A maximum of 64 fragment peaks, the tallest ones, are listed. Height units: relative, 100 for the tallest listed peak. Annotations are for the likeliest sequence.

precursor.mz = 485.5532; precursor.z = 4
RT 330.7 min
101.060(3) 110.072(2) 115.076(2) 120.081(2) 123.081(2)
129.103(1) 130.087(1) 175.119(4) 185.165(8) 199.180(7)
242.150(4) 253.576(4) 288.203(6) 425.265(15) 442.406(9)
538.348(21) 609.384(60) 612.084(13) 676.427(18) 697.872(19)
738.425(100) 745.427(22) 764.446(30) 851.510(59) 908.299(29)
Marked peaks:
  175.12 y1+ +R
  288.20 y2+ +L
  425.27 y3+ +H
  538.35 y4+ +L
  609.38 y5+ +A
  738.43 y6+ +E
  851.51 y7+ +L
  185.17 a2+
  242.15 int(IQ)
  110.07 imm H
Call: VLIQLHALSILEALHLR
Probability correct: 0.90
PTMs: none; Molecular formula: C90H155N25O22; Explained intensity: 63%; Backbone bonds with an ion: 7 of 16; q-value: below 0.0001; Observed mass: 1938.184 Da; Residues the ladder does not order: V1-I10

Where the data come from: Species listed for the study: Homo sapiens and Toxoplasma gondii RH. Experimental condition: strain: RH AP2XII-1 mAID / AP2XI-2 mAID; material: infected human foreskin fibroblast cells; genotype: AP2XII-1 and AP2XI-2 conditional double knockdown (auxin-inducible degron); treatment: indole-3-acetic acid (AP2 depletion); time: 48 h; medium: DMEM with 10% fetal bovine serum. Digestion of the proteins employed trypsin. Instrument = Q Exactive HF.